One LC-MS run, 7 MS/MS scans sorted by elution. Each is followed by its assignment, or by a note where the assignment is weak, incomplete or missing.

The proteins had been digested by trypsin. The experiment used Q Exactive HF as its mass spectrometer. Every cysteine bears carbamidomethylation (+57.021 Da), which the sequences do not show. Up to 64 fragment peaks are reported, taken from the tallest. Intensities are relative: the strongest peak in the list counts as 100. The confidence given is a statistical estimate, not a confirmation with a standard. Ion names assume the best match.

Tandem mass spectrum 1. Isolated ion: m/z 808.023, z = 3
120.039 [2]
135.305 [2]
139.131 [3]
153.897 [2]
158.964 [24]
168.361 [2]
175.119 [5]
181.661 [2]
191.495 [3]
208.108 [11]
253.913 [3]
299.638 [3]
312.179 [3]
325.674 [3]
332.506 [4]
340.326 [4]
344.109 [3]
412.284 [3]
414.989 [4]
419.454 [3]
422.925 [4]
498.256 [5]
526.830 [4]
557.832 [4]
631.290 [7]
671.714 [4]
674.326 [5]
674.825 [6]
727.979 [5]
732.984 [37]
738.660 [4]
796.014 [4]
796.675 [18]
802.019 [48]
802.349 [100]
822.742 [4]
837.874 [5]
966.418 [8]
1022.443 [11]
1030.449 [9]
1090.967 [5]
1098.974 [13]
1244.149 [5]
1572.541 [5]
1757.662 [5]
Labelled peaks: -
Best candidate: unassigned

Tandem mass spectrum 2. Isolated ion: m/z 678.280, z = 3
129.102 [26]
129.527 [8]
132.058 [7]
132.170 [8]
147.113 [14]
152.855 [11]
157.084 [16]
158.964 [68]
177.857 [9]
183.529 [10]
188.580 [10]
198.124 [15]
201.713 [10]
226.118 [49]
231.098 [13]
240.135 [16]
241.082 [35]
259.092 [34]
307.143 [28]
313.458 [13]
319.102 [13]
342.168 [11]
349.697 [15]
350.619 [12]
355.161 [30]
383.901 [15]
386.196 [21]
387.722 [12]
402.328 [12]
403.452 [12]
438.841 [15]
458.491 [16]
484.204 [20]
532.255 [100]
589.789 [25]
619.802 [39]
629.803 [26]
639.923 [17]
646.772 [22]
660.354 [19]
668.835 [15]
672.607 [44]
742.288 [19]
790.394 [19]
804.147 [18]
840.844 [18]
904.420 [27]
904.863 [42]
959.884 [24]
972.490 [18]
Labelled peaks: -
Best candidate: unidentified

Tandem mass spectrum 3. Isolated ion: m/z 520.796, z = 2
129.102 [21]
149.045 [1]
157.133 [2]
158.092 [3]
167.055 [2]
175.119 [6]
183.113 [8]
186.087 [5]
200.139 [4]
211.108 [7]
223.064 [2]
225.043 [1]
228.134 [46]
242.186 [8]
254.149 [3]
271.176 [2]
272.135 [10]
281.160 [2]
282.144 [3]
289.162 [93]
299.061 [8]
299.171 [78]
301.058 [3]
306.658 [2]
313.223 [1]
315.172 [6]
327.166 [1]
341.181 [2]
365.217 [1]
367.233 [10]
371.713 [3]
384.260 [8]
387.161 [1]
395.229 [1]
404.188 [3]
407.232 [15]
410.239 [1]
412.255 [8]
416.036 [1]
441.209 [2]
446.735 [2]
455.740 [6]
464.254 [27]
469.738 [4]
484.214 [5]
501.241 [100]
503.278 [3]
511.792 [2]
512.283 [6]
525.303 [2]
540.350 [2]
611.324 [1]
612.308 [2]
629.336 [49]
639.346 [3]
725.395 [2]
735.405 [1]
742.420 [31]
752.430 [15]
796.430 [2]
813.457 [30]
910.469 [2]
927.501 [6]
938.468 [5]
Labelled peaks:
175.12  y1
629.34  y6
315.17  y6(2+)
742.42  y7
371.71  y7(2+)
813.46  y8
407.23  y8(2+)
228.13  b3
299.17  b4
412.26  b5
158.09  y1-NH3
611.32  y6-H2O
612.31  y6-NH3
306.66  y6-NH3(2+)
725.40  y7-NH3
796.43  y8-NH3
281.16  b4-H2O
200.14  a3
271.18  a4
384.26  a5
511.79  parent-H2O(2+)
512.28  parent-NH3(2+)
186.09  QG internal
Best candidate: GGIALAQGTPR (prob. 0.75)

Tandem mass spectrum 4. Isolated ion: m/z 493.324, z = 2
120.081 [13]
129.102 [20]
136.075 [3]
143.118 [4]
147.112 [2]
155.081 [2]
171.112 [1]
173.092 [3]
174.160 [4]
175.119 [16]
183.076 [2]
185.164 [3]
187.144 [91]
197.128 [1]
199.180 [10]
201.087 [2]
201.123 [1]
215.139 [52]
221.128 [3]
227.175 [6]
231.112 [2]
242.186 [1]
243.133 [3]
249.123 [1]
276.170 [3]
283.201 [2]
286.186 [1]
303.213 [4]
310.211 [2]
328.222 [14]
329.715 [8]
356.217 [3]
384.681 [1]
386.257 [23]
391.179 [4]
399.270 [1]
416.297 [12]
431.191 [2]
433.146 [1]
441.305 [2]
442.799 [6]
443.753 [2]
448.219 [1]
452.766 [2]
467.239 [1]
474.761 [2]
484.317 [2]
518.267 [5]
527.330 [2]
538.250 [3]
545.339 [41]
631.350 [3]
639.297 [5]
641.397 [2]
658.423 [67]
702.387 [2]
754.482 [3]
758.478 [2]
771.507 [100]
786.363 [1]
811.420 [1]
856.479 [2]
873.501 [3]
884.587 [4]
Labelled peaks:
147.11  y1
545.34  y4
658.42  y5
329.72  y5(2+)
771.51  y6
386.26  y6(2+)
215.14  b2
328.22  b3
441.31  b4
129.10  y1-H2O
527.33  y4-H2O
641.40  y5-NH3
754.48  y6-NH3
197.13  b2-H2O
310.21  b3-H2O
187.14  a2
484.32  parent-H2O(2+)
199.18  II-CO internal
227.18  II internal
243.13  LE internal
Best candidate: LTIIRLEK (prob. 0.35); or TLIIRLEK (prob. 0.10)

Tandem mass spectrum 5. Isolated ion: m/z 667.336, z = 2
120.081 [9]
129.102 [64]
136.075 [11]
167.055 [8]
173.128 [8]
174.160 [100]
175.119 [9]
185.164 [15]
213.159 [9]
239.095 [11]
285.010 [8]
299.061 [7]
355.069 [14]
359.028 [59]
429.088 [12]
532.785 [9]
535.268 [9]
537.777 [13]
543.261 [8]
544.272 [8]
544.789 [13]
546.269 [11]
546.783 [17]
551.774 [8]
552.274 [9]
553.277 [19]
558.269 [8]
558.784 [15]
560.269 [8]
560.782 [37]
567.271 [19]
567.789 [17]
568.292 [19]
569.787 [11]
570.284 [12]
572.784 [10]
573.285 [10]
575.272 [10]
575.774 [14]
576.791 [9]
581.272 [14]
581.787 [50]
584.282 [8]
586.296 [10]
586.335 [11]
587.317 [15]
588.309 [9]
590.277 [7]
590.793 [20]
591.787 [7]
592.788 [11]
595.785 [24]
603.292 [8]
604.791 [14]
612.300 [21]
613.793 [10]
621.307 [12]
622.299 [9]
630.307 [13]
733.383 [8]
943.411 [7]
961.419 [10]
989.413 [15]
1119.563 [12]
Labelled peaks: -
Best candidate: unassigned

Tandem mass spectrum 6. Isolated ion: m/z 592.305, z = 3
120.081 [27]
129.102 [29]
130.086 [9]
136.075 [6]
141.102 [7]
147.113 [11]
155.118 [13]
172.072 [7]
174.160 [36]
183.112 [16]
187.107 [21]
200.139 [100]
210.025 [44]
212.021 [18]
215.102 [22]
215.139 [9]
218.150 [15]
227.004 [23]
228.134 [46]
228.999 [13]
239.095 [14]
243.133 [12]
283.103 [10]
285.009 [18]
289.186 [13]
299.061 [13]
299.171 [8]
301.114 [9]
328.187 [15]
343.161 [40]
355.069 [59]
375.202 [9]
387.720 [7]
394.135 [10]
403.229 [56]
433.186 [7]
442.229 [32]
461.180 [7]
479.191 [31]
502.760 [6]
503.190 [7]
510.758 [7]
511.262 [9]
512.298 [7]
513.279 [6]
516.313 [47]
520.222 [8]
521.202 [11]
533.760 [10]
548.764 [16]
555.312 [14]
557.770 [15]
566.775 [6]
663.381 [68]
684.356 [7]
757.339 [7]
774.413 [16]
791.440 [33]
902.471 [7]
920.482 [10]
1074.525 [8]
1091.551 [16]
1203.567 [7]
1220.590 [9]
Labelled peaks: -
Best candidate: unknown

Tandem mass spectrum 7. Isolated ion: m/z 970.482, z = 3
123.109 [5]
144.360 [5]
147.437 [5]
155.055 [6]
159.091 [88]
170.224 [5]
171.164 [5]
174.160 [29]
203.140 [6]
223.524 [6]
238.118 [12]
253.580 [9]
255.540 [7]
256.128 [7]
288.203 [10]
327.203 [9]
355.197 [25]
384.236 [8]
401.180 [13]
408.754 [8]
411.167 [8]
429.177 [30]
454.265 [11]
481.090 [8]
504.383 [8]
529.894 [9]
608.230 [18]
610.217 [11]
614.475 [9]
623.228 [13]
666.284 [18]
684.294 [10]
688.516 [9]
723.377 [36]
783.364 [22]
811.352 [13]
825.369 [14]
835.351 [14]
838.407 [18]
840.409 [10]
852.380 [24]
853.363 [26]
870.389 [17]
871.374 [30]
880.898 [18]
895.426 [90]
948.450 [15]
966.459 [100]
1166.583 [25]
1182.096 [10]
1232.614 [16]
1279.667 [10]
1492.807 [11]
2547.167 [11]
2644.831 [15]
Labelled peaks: -
Best candidate: no reliable match